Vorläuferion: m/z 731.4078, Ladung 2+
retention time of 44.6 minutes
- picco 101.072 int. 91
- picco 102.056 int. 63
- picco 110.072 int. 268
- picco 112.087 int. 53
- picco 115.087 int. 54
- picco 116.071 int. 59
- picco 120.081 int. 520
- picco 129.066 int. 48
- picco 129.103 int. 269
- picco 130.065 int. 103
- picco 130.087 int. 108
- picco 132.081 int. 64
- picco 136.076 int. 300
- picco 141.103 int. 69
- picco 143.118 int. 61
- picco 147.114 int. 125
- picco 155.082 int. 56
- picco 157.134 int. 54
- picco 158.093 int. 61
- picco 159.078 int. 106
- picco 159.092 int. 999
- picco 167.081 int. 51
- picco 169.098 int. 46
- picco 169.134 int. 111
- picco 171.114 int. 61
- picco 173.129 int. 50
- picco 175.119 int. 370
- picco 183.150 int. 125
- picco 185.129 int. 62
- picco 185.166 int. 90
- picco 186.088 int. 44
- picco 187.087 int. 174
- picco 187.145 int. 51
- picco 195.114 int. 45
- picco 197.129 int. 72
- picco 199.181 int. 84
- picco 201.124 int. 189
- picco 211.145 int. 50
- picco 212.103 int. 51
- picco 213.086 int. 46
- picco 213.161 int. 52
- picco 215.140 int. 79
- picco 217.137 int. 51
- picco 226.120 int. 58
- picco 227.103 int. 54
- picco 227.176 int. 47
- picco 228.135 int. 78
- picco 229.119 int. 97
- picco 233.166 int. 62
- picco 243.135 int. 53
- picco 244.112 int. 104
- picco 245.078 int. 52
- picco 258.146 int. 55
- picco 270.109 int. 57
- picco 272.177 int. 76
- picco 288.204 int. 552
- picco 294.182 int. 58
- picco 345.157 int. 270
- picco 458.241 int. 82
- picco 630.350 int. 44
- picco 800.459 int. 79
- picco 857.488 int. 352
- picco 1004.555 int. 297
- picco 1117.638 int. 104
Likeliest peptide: TGWLFGGLVQDIR [0.99]
Matched intensity: 56%
Cleavages seen: 7 of 12
Measured neutral mass: 1460.801 Da
Order taken from the database: T1-G2, G7-D11
Fragment assignments:
- picco 101.072 int. 91 <Imm-Q>
- picco 102.056 int. 63 <?>
- picco 110.072 int. 268 <?>
- picco 112.087 int. 53 <Imm-R-17>
- picco 115.087 int. 54 <?>
- picco 116.071 int. 59 <?>
- picco 120.081 int. 520 <Imm-F>
- picco 129.066 int. 48 <?>
- picco 129.103 int. 269 <?>
- picco 130.065 int. 103 <?>
- picco 130.087 int. 108 <?>
- picco 132.081 int. 64 <?>
- picco 136.076 int. 300 <?>
- picco 141.103 int. 69 <?>
- picco 143.118 int. 61 <GL-28 internal>
- picco 147.114 int. 125 <?>
- picco 155.082 int. 56 <?>
- picco 157.134 int. 54 <?>
- picco 158.093 int. 61 <y1-17>
- picco 159.078 int. 106 <b2>
- picco 159.092 int. 999 <Imm-W>
- picco 167.081 int. 51 <?>
- picco 169.098 int. 46 <?>
- picco 169.134 int. 111 <?>
- picco 171.114 int. 61 <GL internal>
- picco 173.129 int. 50 <?>
- picco 175.119 int. 370 <y1>
- picco 183.150 int. 125 <?>
- picco 185.129 int. 62 <?>
- picco 185.166 int. 90 <LV-28 internal>
- picco 186.088 int. 44 <?>
- picco 187.087 int. 174 <?>
- picco 187.145 int. 51 <?>
- picco 195.114 int. 45 <?>
- picco 197.129 int. 72 <?>
- picco 199.181 int. 84 <?>
- picco 201.124 int. 189 <DI-28 internal>
- picco 211.145 int. 50 <?>
- picco 212.103 int. 51 <?>
- picco 213.086 int. 46 <?>
- picco 213.161 int. 52 <LV internal>
- picco 215.140 int. 79 <?>
- picco 217.137 int. 51 <?>
- picco 226.120 int. 58 <?>
- picco 227.103 int. 54 <?>
- picco 227.176 int. 47 <?>
- picco 228.135 int. 78 <VQ internal>
- picco 229.119 int. 97 <DI internal>
- picco 233.166 int. 62 <?>
- picco 243.135 int. 53 <?>
- picco 244.112 int. 104 <?>
- picco 245.078 int. 52 <?>
- picco 258.146 int. 55 <?>
- picco 270.109 int. 57 <?>
- picco 272.177 int. 76 <?>
- picco 288.204 int. 552 <y2>
- picco 294.182 int. 58 <?>
- picco 345.157 int. 270 <b3>
- picco 458.241 int. 82 <b4>
- picco 630.350 int. 44 <?>
- picco 800.459 int. 79 <y7>
- picco 857.488 int. 352 <y8>
- picco 1004.555 int. 297 <y9>
- picco 1117.638 int. 104 <y10>

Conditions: The study covers Rattus norvegicus and Cavia porcellus. Sample conditions: run type: fraction series; material: cochlea (whole tissue); health: healthy; extract: SDS-PAGE in-gel trypsin digest; fraction: gel slice 3. Protein cleavage by trypsin. Note that the data were acquired on Q Exactive with HCD fragmentation.